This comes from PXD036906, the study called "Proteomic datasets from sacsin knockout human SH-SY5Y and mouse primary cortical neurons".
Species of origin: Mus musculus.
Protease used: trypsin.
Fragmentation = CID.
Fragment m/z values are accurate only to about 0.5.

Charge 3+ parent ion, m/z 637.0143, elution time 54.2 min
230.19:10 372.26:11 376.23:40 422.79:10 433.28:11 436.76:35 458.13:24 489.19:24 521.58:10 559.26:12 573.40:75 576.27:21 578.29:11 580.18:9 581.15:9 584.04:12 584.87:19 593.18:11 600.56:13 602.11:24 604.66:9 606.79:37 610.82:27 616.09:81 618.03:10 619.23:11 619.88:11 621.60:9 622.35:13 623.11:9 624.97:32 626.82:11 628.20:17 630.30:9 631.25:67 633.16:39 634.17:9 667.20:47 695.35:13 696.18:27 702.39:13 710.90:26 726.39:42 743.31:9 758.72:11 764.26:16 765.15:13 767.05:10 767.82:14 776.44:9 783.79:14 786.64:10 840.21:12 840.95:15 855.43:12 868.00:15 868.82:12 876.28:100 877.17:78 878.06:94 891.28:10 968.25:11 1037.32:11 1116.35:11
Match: [+229.1629]-IDREELC[+57.0215]MGSIK[+229.1629]
Match confidence: almost certain
PTMs: a TMT 6/10/11-plex tag on the N-terminus, carbamidomethylation on C7 and a TMT 6/10/11-plex tag on K12; Elemental formula: C75[13C]8H143N19[15N]2O25S2; Precursor error: -0.2 ppm; Share of listed intensity explained: 35%; Bonds covered: 9 of 11; Neutral mass: 1908.021 Da
Annotated peaks: 372.26 = b4++, 376.23 = y1, 436.76 = b5++, 458.13 = b2, 489.19 = y2, 559.26 = y3-NH3, 573.40 = b7++, 576.27 = y3, 631.25 = precursor-H2O+++, 633.16 = y4, 634.17 = y4 13C, 667.20 = b9++, 710.90 = b10++, 726.39 = y10++, 743.31 = b4, 764.26 = y5, 783.79 = y11++